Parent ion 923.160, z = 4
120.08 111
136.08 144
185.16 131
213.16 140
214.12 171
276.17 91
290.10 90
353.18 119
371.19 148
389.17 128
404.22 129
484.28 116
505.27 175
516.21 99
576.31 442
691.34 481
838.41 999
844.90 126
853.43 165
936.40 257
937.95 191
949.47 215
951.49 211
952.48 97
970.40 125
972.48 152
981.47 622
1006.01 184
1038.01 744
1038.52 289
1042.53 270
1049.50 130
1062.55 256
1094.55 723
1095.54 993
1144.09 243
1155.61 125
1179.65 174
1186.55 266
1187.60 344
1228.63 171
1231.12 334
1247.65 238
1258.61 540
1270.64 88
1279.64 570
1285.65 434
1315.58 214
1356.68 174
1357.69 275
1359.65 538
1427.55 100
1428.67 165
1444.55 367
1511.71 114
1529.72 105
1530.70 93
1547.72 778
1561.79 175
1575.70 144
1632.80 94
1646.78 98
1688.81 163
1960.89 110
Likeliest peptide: unassigned

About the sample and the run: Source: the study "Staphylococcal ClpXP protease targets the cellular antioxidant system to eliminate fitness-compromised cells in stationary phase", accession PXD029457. The sample is from Staphylococcus aureus. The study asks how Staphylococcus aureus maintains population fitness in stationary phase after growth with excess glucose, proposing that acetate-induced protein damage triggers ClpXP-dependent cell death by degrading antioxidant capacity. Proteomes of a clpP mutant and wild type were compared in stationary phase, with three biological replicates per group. Proteolytic enzyme: trypsin. Spectra from Orbitrap Fusion Lumos.